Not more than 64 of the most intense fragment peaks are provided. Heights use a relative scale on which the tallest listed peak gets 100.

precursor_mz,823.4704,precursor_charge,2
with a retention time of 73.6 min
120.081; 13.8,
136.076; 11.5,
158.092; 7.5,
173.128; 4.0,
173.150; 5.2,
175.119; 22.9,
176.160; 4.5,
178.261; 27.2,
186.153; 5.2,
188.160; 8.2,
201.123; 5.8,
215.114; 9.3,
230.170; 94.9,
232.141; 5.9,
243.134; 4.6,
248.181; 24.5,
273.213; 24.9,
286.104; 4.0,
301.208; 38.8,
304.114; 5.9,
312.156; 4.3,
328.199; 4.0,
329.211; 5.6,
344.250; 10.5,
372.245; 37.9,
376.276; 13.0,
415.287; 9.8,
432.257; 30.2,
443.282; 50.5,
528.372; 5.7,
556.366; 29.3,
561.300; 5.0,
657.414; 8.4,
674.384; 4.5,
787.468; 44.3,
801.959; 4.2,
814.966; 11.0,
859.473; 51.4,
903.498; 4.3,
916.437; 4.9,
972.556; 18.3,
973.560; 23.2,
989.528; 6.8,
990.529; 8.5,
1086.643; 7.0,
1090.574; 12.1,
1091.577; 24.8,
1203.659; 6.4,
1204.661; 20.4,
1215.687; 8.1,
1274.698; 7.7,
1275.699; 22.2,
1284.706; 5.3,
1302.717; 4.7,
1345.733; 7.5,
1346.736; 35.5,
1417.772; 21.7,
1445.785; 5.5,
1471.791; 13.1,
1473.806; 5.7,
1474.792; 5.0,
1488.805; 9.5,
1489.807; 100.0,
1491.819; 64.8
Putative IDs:
  [TMT6plex]-AAAITSDLLESLGR, probability 0.99
PTMs: a TMT 6/10/11-plex tag on the N-terminus
Chemical formula: C68[13C]4H125N18[15N]O24
Theoretical neutral mass: 1644.9249 Da
Bond coverage: 11 of 13
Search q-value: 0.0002
Residues the ladder does not order: S6-D7, S11-L12
Annotation:
* 175.119 = y1
* 232.141 = y2
* 432.257 = y4
* 561.300 = y5
* 674.384 = y6
* 787.468 = y7
* 989.528 = y9
* 1090.574 = y10
* 1203.659 = y11
* 1274.698 = y12
* 1345.733 = y13
* 301.208 = b1
* 372.245 = b2
* 443.282 = b3
* 556.366 = b4
* 657.414 = b5
* 859.473 = b7
* 972.556 = b8
* 158.092 = y1-NH3
* 215.114 = y2-NH3
* 328.199 = y3-NH3
* 273.213 = a1
* 344.250 = a2
* 415.287 = a3
* 528.372 = a4
* 173.128 = int. SL-CO
* 201.123 = int. SL
* 243.134 = int. LE
* 286.104 = int. TSD-H2O
* 304.114 = int. TSD
* 230.170 = whole tag

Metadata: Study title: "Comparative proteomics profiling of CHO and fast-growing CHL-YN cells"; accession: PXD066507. The sample was taken from Cricetulus griseus. The sample: tmt channels: CHO-K1-IgG cells, CHL-YN-IgG cells, lung tissue (triplicates); fraction: 12. The digest was prepared with trypsin. Precursors were fragmented using HCD; instrument: Orbitrap Fusion Lumos.